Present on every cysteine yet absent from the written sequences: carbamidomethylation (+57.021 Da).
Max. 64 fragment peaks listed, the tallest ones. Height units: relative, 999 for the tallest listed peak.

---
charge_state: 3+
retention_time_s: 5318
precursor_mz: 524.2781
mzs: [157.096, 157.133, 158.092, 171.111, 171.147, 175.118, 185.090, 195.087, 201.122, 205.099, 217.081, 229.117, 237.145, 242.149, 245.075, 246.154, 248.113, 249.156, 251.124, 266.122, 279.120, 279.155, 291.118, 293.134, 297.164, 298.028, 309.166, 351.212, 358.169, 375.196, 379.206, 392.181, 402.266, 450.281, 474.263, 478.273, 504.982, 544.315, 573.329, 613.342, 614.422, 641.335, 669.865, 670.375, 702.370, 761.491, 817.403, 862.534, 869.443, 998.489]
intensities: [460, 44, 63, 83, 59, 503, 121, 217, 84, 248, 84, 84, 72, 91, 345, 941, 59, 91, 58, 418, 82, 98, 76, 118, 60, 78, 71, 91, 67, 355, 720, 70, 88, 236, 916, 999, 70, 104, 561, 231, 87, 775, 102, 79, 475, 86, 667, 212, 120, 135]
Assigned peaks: {"175.118": "y1", "246.154": "y2", "375.196": "y3", "474.263": "y4", "573.329": "y5", "702.370": "y6", "817.403": "y7", "195.087": "b2", "266.122": "b3", "379.206": "b4", "478.273": "b5", "641.335": "b6", "869.443": "b8", "998.489": "b9", "158.092": "y1-NH3", "358.169": "y3-NH3", "248.113": "b3-H2O", "351.212": "a4", "450.281": "a5", "613.342": "a6", "201.122": "internal LD-CO", "217.081": "internal DE-CO", "229.117": "internal LD", "242.149": "internal GAI", "245.075": "internal DE", "392.181": "internal YLD"}
Best match: HGAIVYLDEVVEAR
Estimated confidence: almost certain, 99%
Modifications: none | Calculated mass: 1569.8151 Da | Cleavages seen: 12 of 13 | Source protein: Protein CbbQ (cbbQ, A0A0K2GIM7) | Observed mass: 1569.812 Da | Stretches of unproven order: H1-G2

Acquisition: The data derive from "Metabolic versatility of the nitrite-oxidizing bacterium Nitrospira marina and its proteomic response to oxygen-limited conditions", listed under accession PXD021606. Species sampled: Nitrospira marina Nb-295. The proteins had been digested by trypsin. The instrument used was Q Exactive.